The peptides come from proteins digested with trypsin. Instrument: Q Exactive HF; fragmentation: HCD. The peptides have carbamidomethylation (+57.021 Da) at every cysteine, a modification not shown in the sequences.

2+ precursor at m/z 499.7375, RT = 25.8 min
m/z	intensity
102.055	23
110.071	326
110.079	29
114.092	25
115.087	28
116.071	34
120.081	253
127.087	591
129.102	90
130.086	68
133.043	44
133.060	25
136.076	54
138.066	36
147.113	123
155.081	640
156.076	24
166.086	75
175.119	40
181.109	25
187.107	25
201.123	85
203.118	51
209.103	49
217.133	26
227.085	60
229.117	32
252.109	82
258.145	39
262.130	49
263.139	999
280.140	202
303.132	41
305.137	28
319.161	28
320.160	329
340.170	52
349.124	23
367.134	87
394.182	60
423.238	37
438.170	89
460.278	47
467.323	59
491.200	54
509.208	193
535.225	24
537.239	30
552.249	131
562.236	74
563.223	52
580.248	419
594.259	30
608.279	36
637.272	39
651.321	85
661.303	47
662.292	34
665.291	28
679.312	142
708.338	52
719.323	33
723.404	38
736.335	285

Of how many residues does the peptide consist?
10 amino acid residues.

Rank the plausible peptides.
AAHNDAVGPF (confidence 0.99)

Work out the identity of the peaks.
{"y1": 166.086, "y2": 263.139, "y3": 320.160, "b3": 280.140, "b4": 394.182, "b5": 509.208, "b6": 580.248, "b7": 679.312, "b8": 736.335, "b3-H2O": 262.130, "b5-H2O": 491.200, "b6-H2O": 562.236, "b6-NH3": 563.223, "b7-H2O": 661.303, "b7-NH3": 662.292, "a2": 115.087, "a6": 552.249, "a7": 651.321, "a8": 708.338, "GP-CO internal": 127.087, "GP internal": 155.081, "AH-CO internal": 181.109, "AH internal": 209.103, "HN internal": 252.109, "HND internal": 367.134, "AHND internal": 438.170, "Imm-H": 110.071, "Imm-F": 120.081}

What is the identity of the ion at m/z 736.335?
You are looking at b8 at m/z 736.335, which corresponds to the first 8 residues (AAHNDAVG), charge 1+.

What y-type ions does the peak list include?
y1, y2 and y3.

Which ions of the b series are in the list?
b3, b4, b5, b6, b7 and b8.

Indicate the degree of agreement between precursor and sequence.
Taking 499.7381 as the calculated m/z, the error equals -1.3 ppm.